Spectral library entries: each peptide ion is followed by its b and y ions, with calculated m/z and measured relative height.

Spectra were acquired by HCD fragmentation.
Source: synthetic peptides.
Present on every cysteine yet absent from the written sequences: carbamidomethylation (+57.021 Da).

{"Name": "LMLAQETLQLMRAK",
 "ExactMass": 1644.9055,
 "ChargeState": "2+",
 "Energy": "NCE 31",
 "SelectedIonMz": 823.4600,
 "mz_array": [147.113, 218.150, 245.132, 358.216, 374.251, 429.253, 430.263, 505.292, 545.308, 557.312, 609.337, 618.376, 644.856, 686.354, 701.398, 714.889, 746.434, 750.407, 766.918, 787.402, 859.518, 900.486, 960.566, 1028.544, 1089.609, 1141.629, 1217.667, 1272.669, 1288.704, 1401.788, 1428.770, 1499.807],
 "intensity_array": [8, 6, 100, 43, 21, 14, 2, 24, 3, 6, 16, 30, 40, 6, 63, 2, 41, 2, 20, 4, 28, 3, 58, 3, 65, 2, 60, 4, 59, 29, 5, 1],
 "ann": ["y1", "y2", "b2", "b3", "y3", "b4", "y7^2", "y4", "y9^2", "b5", "y10^2", "y5", "y11^2", "b6", "y12^2", "b12^2", "y6", "b13^2", "y13^2", "b7", "y7", "b8", "y8", "b9", "y9", "b10", "y10", "b11", "y11", "y12", "b12", "b13"]}

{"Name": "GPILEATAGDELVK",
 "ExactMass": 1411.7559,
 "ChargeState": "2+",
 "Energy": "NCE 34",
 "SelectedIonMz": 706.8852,
 "mz_array": [147.113, 155.081, 246.181, 268.166, 359.265, 381.250, 488.308, 510.292, 581.329, 603.335, 660.356, 731.393, 832.441, 903.478, 1032.521, 1145.605, 1258.689],
 "intensity_array": [11, 100, 10, 56, 10, 8, 16, 1, 2, 5, 17, 19, 29, 40, 36, 33, 5],
 "ann": ["y1", "b2", "y2", "b3", "y3", "b4", "y4", "b5", "b6", "y5", "y6", "y7", "y8", "y9", "y10", "y11", "y12"]}

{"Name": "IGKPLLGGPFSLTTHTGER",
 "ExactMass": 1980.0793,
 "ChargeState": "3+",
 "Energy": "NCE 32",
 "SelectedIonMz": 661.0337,
 "mz_array": [171.113, 175.119, 299.208, 300.148, 361.183, 396.261, 401.196, 457.738, 462.231, 501.254, 509.345, 599.290, 622.429, 623.315, 651.826, 680.336, 700.337, 736.472, 736.878, 793.420, 801.385, 841.947, 914.469, 1001.501, 1245.622, 1302.644, 1359.665, 1472.749],
 "intensity_array": [12, 16, 13, 8, 12, 9, 13, 5, 18, 6, 12, 26, 12, 22, 27, 49, 35, 8, 45, 16, 44, 100, 19, 24, 16, 6, 21, 8],
 "ann": ["b2", "y1", "b3", "y5^2", "y3", "b4", "y7^2", "y8^2", "y4", "y9^2", "b5", "y5", "b6", "y11^2", "y12^2", "y13^2", "y6", "b8", "y14^2", "y15^2", "y7", "y16^2", "y8", "y9", "y11", "y12", "y13", "y14"]}

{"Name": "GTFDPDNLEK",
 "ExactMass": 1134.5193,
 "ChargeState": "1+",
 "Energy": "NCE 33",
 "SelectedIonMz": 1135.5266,
 "mz_array": [147.113, 159.076, 276.155, 389.239, 421.172, 503.282, 518.225, 618.309, 633.251, 715.362, 747.294, 830.389, 860.378, 977.457, 989.421],
 "intensity_array": [2, 2, 6, 6, 6, 23, 2, 6, 2, 100, 7, 6, 9, 4, 3],
 "ann": ["y1", "b2", "y2", "y3", "b4", "y4", "b5", "y5", "b6", "y6", "b7", "y7", "b8", "y8", "b9"]}

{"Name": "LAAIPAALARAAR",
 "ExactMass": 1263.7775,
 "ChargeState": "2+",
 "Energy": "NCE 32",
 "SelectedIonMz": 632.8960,
 "mz_array": [175.119, 185.128, 246.156, 256.166, 369.250, 448.775, 505.317, 540.835, 544.331, 576.354, 657.415, 728.453, 799.490, 896.542, 1019.636, 1090.673],
 "intensity_array": [24, 29, 2, 100, 9, 73, 15, 13, 3, 9, 3, 3, 5, 89, 2, 12],
 "ann": ["y1", "b2", "y2", "b3", "b4", "y9^2", "y10^2", "y11^2", "y5", "y12^2", "y6", "y7", "y8", "y9", "b11", "b12"]}

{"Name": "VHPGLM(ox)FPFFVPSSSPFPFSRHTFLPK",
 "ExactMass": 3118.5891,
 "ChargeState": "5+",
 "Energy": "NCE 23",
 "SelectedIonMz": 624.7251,
 "mz_array": [147.113, 237.135, 244.166, 248.146, 326.168, 357.250, 399.702, 410.565, 448.228, 491.938, 493.283, 504.293, 520.949, 521.763, 549.960, 566.817, 595.297, 611.321, 615.343, 644.344, 644.831, 651.328, 688.877, 693.367, 736.873, 737.404, 774.741, 780.389, 780.920, 798.397, 823.763, 824.436, 867.952, 916.478, 966.012, 1039.547, 1042.518, 1189.586, 1189.593, 1288.655],
 "intensity_array": [2, 9, 5, 1, 17, 1, 15, 5, 8, 21, 1, 6, 5, 8, 1, 1, 19, 100, 35, 8, 12, 15, 4, 1, 1, 30, 10, 1, 4, 13, 2, 11, 5, 20, 2, 2, 3, 4, 4, 4],
 "ann": ["y1", "b2", "y2", "y6^3", "b6^2", "y3", "b7^2", "y10^3", "b8^2", "y12^3", "y8^2", "b5", "y13^3", "b9^2", "y14^3", "y9^2", "b10^2", "y16^3", "y10^2", "y17^3", "b11^2", "b6", "y11^2", "y18^3", "b13^2", "y12^2", "y20^3", "b14^2", "y13^2", "b7", "y21^3", "y14^2", "y15^2", "y16^2", "y17^2", "y18^2", "b9", "b10", "b21^2", "b11"]}

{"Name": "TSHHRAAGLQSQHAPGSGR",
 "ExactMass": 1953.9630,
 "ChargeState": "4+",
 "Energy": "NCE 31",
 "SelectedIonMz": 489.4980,
 "mz_array": [189.087, 237.127, 326.146, 341.175, 376.194, 381.194, 409.704, 466.246, 471.236, 473.247, 494.915, 498.262, 530.276, 543.949, 544.284, 573.792, 589.635, 618.646, 637.821, 668.839, 681.343, 706.351, 741.869],
 "intensity_array": [3, 21, 5, 7, 4, 3, 3, 3, 41, 100, 21, 4, 11, 21, 36, 7, 15, 4, 28, 3, 7, 7, 3],
 "ann": ["b2", "y5^2", "b3", "y7^2", "y4", "b7^2", "b8^2", "b9^2", "b13^3", "y5", "b14^3", "y15^3", "b10^2", "y16^3", "y6", "b11^2", "y17^3", "y18^3", "b12^2", "y14^2", "y7", "b13^2", "b14^2"]}

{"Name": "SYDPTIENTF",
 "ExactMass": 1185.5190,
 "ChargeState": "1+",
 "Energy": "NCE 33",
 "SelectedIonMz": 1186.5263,
 "mz_array": [251.103, 267.134, 366.130, 463.182, 564.230, 677.314, 806.357, 821.404],
 "intensity_array": [20, 10, 100, 12, 44, 63, 40, 37],
 "ann": ["b2", "y2", "b3", "b4", "b5", "b6", "b7", "y7"]}

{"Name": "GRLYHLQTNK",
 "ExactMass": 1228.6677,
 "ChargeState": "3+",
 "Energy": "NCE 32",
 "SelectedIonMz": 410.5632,
 "mz_array": [147.113, 214.130, 261.156, 302.177, 314.172, 327.214, 362.203, 370.706, 370.714, 434.743, 452.238, 485.267, 490.277, 508.780, 542.288, 603.346, 627.336, 740.405, 740.420, 868.479],
 "intensity_array": [20, 10, 13, 2, 67, 12, 24, 28, 28, 46, 3, 6, 63, 1, 5, 20, 100, 34, 34, 4],
 "ann": ["y1", "b2", "y2", "y5^2", "b5^2", "b3", "y3", "y6^2", "b6^2", "b7^2", "y7^2", "b8^2", "b4", "y8^2", "b9^2", "y5", "b5", "y6", "b6", "b7"]}

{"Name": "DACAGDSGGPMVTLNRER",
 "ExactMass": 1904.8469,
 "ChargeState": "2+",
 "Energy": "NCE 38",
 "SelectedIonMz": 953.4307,
 "mz_array": [175.119, 187.071, 304.162, 347.102, 558.303, 574.306, 586.814, 615.325, 658.841, 860.399, 895.917],
 "intensity_array": [24, 4, 3, 17, 10, 4, 5, 4, 100, 4, 30],
 "ann": ["y1", "b2", "y2", "b3", "y9^2", "y4", "y10^2", "y11^2", "y12^2", "y16^2", "y17^2"]}

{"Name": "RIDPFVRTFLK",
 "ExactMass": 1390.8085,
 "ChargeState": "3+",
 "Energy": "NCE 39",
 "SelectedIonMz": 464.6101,
 "mz_array": [147.113, 193.113, 204.136, 241.640, 260.197, 270.192, 315.174, 364.708, 382.245, 385.219, 407.265, 442.759, 455.779, 482.272, 493.283, 504.305, 508.313, 561.819, 566.817, 623.359, 629.341, 664.414, 728.409, 763.482, 910.551, 985.558, 1007.604, 1132.626],
 "intensity_array": [20, 1, 1, 1, 4, 5, 1, 1, 1, 100, 1, 20, 1, 11, 16, 5, 1, 1, 13, 3, 7, 2, 3, 4, 4, 1, 1, 1],
 "ann": ["y1", "b3^2", "y3^2", "b4^2", "y2", "b2", "b5^2", "b6^2", "y6^2", "b3", "y3", "b7^2", "y7^2", "b4", "b8^2", "y8^2", "y4", "y9^2", "b9^2", "b10^2", "b5", "y5", "b6", "y6", "y7", "b8", "y8", "b9"]}

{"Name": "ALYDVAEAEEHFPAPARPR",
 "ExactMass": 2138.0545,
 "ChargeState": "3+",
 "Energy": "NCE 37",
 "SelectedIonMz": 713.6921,
 "mz_array": [175.119, 185.128, 272.172, 348.192, 382.730, 463.219, 524.794, 589.315, 596.363, 653.836, 667.400, 689.355, 753.876, 764.453, 789.395, 838.929, 896.442, 911.521, 934.452, 962.447, 977.974, 1034.516],
 "intensity_array": [54, 56, 23, 9, 16, 11, 32, 17, 15, 11, 10, 61, 37, 77, 100, 60, 76, 18, 13, 9, 75, 14],
 "ann": ["y1", "b2", "y2", "b3", "y7^2", "b4", "y9^2", "y10^2", "y5", "y11^2", "y6", "y12^2", "y13^2", "y7", "y14^2", "y15^2", "y16^2", "y8", "b17^2", "b9", "y17^2", "y18^2"]}

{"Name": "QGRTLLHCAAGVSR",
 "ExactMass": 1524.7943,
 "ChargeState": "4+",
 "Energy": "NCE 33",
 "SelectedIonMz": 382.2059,
 "mz_array": [175.119, 181.113, 262.151, 269.493, 322.836, 335.206, 361.219, 403.735, 418.241, 443.236, 466.586, 483.751, 489.278, 519.269, 554.788, 556.320, 560.315, 669.404, 720.346, 806.463, 857.405],
 "intensity_array": [38, 2, 98, 3, 2, 1, 22, 33, 100, 2, 2, 12, 53, 4, 3, 5, 35, 18, 30, 7, 3],
 "ann": ["y1", "y3^2", "y2", "b7^3", "b8^3", "b6^2", "y3", "b7^2", "y4", "b4", "y13^3", "b8^2", "y5", "b9^2", "b10^2", "b5", "y6", "b6", "y7", "b7", "y8"]}